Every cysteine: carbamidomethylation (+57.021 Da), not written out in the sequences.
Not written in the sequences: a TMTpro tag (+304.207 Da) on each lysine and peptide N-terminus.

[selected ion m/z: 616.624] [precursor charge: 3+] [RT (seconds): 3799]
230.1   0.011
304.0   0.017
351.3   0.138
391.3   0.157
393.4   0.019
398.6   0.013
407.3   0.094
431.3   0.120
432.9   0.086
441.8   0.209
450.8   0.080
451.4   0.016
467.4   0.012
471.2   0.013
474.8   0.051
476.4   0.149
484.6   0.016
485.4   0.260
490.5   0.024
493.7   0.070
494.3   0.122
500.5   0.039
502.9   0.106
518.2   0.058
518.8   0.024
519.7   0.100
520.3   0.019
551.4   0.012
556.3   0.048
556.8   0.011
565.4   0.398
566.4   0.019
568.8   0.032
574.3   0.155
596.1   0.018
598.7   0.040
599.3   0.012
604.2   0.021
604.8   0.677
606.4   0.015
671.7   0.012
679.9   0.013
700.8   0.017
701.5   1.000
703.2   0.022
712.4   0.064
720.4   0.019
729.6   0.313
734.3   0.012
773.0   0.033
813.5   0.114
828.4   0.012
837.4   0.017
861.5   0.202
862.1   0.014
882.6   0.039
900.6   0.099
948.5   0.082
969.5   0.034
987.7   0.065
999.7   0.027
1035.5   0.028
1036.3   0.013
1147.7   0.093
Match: MEFTSSCPNVSER 0.99
Mods: only the fixed ones
Chemical formula: C70[13C]7H123N19[15N]2O27S2
Monoisotopic mass: 1846.8514 Da
Explained intensity: 67%
Backbone bonds with an ion: 9 of 12
Source protein: Beta-crystallin A1 (Cryba1, P02525)
Protein positions: 29-41
Organism: Mus musculus
Residues the ladder does not order: M1-E2, P8-N9, E12-R13
Explained peaks:
  391.3 y3
  490.5 y4
  701.5 y6
  351.3 y6++
  861.5 y7
  431.3 y7++
  948.5 y8
  474.8 y8++
  1035.5 y9
  518.2 y9++
  568.8 y10++
  565.4 b2
  712.4 b3
  813.5 b4
  407.3 b4++
  900.6 b5
  450.8 b5++
  987.7 b6
  494.3 b6++
  1147.7 b7
  574.3 b7++
  729.6 b10++
  773.0 b11++
  882.6 b5-H2O
  969.5 b6-H2O
  485.4 b6-H2O++
  566.4 b2 isotope

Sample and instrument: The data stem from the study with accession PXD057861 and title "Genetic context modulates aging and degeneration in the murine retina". The origin of the sample is Mus musculus. Digestion was done with trypsin. MS instrument: Orbitrap Eclipse | fragmentation: CID. Fragment masses are of low resolution, good to about 0.5 m/z.